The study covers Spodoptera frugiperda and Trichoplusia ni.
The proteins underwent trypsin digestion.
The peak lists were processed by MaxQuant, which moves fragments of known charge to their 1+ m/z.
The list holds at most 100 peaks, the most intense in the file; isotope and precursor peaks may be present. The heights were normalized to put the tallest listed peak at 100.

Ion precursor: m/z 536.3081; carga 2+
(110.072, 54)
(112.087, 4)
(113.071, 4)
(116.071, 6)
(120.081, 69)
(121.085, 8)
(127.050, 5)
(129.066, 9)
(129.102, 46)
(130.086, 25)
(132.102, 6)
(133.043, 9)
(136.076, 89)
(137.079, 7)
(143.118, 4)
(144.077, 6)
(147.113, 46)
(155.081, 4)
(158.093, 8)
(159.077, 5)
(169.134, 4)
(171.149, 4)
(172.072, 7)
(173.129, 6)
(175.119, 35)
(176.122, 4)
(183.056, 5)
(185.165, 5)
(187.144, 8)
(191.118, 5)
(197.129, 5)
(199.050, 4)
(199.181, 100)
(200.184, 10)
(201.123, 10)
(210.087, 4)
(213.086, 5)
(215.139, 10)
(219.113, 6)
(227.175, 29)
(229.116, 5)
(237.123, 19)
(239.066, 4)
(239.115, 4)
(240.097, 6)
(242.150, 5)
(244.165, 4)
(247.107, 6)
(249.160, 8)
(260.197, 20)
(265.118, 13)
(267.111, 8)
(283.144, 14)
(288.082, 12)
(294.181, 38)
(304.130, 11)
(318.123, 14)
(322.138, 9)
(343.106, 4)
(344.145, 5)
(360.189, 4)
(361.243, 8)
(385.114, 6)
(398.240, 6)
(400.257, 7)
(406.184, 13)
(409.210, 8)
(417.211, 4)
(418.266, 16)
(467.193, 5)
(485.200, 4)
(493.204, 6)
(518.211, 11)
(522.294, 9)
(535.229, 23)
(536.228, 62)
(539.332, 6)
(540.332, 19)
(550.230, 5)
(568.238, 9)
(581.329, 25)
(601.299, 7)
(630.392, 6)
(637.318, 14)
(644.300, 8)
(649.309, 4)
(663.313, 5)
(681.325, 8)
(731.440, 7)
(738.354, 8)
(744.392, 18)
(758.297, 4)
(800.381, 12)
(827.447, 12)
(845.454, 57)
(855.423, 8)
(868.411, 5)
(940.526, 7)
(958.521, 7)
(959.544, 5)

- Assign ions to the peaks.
  y1 +K 147.11
y2 +I 260.20
y3 +T 361.24
y4 +G 418.27
y5 +Y 581.33
y6 +Y 744.39
y8 +LT 958.52
b2 +IL 227.18
y1-H2O 129.10
y1-NH3 130.09
y4-H2O 400.26
y4-NH3²⁺ 201.12
a2 199.18
int. YGT-H2O 304.13
int. YGT 322.14
int. TYYG 485.20
immonium Y 136.08
immonium Y iso1 137.08
a2 iso1 200.18

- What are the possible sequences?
  ILTYYGTIK 99%

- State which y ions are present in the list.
  y1, y2, y3, y4, y5, y6 and y8.

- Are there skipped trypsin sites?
  The peptide contains none.

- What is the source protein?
  Helicase domino (LOC118266794, A0A9R0F3K4, Spodoptera frugiperda), residues 632 to 640 (not unique: other genes encoding it, 2).

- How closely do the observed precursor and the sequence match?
  The calculated m/z equals 536.3079; accordingly, the error equals +0.4 ppm.